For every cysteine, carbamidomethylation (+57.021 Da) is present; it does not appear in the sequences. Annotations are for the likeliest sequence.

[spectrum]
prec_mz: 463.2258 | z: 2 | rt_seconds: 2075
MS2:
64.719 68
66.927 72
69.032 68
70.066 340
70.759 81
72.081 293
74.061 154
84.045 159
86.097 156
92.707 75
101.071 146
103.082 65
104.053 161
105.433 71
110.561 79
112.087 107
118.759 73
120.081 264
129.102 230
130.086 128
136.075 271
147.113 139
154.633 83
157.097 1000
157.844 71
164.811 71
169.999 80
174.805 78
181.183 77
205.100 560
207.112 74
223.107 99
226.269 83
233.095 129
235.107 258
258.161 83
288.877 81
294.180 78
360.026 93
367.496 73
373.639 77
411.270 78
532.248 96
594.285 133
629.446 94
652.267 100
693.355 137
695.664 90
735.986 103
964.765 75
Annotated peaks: y1 147.113; y2 294.180; y5 594.285; y6 693.355; b2 233.095; y1-18 129.102; y1-17 130.086; a1 74.061; a2 205.100; V immonium 72.081; Q-17 immonium 84.045; Q immonium 101.071; M immonium 104.053; F immonium 120.081
Match: TMVDQGFK (prob. 98%)
PTMs: none
Formula: C40H64N10O13S
Precursor mass error: -0.5 ppm
Matched intensity: 37%
Bond coverage: 4 of 7
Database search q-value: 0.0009
Precursor neutral mass: 924.437 Da
Order taken from the database: T1-M2, D4-G6

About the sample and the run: Sample organism: Sparus aurata. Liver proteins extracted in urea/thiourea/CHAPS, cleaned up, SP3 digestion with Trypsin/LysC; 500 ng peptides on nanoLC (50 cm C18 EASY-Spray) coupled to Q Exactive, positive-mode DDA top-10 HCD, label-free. Proteins were proteolysed with trypsin. These spectra were measured on Q Exactive.